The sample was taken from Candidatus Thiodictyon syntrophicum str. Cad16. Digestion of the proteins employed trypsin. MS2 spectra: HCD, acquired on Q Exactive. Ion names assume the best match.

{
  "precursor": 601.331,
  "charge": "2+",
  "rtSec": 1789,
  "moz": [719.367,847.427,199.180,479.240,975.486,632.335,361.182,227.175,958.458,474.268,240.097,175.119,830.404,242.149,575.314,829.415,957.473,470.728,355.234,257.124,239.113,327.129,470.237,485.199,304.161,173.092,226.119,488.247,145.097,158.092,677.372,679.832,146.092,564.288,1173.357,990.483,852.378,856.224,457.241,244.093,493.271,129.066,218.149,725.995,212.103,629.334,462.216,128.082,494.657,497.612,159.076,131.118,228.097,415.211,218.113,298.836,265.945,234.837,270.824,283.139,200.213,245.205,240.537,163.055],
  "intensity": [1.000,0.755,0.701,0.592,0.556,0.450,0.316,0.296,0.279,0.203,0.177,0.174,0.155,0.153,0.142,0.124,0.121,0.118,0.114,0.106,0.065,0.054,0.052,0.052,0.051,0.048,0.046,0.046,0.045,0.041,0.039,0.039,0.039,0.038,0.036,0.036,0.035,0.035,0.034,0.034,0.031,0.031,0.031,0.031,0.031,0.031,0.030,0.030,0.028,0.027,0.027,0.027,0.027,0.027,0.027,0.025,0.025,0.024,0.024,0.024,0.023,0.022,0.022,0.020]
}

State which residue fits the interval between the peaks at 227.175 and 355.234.
The distance between the peaks is 128.059, which fits the residue mass of glutamine (Q), 128.059.

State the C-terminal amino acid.
Arginine [R].

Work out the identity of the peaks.
175.119 is y1 +R, 304.161 is y2 +E, 361.182 is y3 +G, 474.268 is y4 +L, 575.314 is y5 +T, 632.335 is y6 +G, 719.367 is y7 +S, 847.427 is y8 +Q, 975.486 is y9 +Q, 488.247 is y9^2, 227.175 is b2 +LL, 355.234 is b3 +Q, 158.092 is y1-NH3, 457.241 is y4-NH3, 829.415 is y8-H2O, 830.404 is y8-NH3, 415.211 is y8-H2O^2, 957.473 is y9-H2O, 958.458 is y9-NH3, 479.240 is y9-H2O^2, 199.180 is a2, 159.076 is int(GT), 242.149 is int(LQ), 257.124 is int(QQ)

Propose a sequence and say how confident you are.
1. LLQQSGTLGER | almost certain

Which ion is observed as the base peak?
m/z 719.367 is labelled y7, which refers to the last 7 residues (SGTLGER), charge 1+.